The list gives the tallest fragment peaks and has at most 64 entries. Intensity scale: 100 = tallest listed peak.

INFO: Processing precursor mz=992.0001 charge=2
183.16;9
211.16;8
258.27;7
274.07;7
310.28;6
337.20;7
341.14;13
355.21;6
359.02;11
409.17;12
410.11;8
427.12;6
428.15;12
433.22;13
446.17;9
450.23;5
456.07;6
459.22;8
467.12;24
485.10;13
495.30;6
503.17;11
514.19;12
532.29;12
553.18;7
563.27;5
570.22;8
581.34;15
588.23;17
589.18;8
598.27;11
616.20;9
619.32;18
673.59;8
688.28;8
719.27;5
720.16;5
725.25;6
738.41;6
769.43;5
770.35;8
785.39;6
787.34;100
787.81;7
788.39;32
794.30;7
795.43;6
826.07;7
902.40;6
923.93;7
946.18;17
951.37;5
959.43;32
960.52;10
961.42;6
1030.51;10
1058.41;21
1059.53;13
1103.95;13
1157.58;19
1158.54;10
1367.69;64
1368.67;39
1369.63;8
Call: EGGDSGIPIVVGDPASVSAQK
Chance of being right: 90%
Lower-ranked matches: none close
Backbone bonds with an ion: 12 of 20; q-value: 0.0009; Protein: Iron-sulfur cluster carrier protein (Tery_1165, Q116P8); Residues: 318-338; Measured neutral mass: 1981.986 Da
Fragment matches: b_4-H2O = 341.14; b_4 = 359.02; b_5-H2O = 428.15; y_4 = 433.22; b_5 = 446.17; b_6-H2O = 485.10; b_6 = 503.17; y_5-H2O = 514.19; y_5 = 532.29; a_7 = 588.23; b_7-H2O = 598.27; b_7 = 616.20; y_6 = 619.32; y_8-NH3 = 770.35; y_8 = 787.34; y_9 = 902.40; y_10 = 959.43; y_10 M+1 = 960.52; y_11 = 1058.41; y_11 M+1 = 1059.53; y_12 = 1157.58; y_12 M+1 = 1158.54; y_14 = 1367.69; y_14 M+1 = 1368.67

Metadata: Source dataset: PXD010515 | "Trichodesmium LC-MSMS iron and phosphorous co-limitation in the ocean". The origin of the sample is Trichodesmium erythraeum IMS101. Conditions of this sample: strain: IMS101. Protease: trypsin. Instrument = Orbitrap Fusion. Fragments were measured at unit resolution, so match them within 0.5 m/z.